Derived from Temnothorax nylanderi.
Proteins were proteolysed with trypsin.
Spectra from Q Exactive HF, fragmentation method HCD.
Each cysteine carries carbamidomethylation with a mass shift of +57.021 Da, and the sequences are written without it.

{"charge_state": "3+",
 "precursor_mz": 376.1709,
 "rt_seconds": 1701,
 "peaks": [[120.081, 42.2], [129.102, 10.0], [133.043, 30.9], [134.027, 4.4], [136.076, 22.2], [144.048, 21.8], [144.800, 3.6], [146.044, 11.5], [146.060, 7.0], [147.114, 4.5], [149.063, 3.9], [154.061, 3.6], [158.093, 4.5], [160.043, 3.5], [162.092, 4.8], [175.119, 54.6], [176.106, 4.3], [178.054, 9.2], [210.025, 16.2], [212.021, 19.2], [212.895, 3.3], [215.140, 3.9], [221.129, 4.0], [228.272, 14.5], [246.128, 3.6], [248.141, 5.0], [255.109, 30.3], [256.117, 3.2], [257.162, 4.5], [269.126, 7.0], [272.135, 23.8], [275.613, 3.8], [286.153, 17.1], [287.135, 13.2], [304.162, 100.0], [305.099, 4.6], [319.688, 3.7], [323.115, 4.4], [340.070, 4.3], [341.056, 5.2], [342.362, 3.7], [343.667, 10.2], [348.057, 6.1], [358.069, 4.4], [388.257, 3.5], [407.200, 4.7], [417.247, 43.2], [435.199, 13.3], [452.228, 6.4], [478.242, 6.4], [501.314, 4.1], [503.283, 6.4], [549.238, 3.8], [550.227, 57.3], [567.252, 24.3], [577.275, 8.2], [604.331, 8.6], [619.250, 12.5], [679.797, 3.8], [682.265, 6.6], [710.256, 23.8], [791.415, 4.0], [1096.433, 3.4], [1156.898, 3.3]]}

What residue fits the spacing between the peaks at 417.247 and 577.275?
The peaks are 160.028 apart, matching cysteine (C) with carbamidomethylation with residue mass 160.031.

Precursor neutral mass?
Taking the proton mass 1.00728 off the m/z and then multiplying by 3 gives 1125.491 Da.

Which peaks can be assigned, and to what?
y1 at 175.119; y2 at 304.162; y3 at 417.247; y4 at 577.275; b2 at 272.135; b3 at 435.199; b4 at 550.227; b4²⁺ at 275.613; b5 at 710.256; y1-NH3 at 158.093; y2-H2O at 286.153; y2-NH3 at 287.135; b2-NH3 at 255.109; a3 at 407.200; a5 at 682.265; imm(C(cam)) at 133.043; imm(Y) at 136.076

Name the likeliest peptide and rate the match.
  DRYDCIER, 99%

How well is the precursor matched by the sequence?
theoretical_mz=376.1697; error=+3.2 ppm.

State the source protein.
Transferrin (LOC112464593, A0A6J1R3S6, Temnothorax curvispinosus), residues 58 to 65; number of other genes with the same peptide: 1.

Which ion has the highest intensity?
At m/z 304.162: y2, corresponding to the last 2 residues (ER), charge 1+.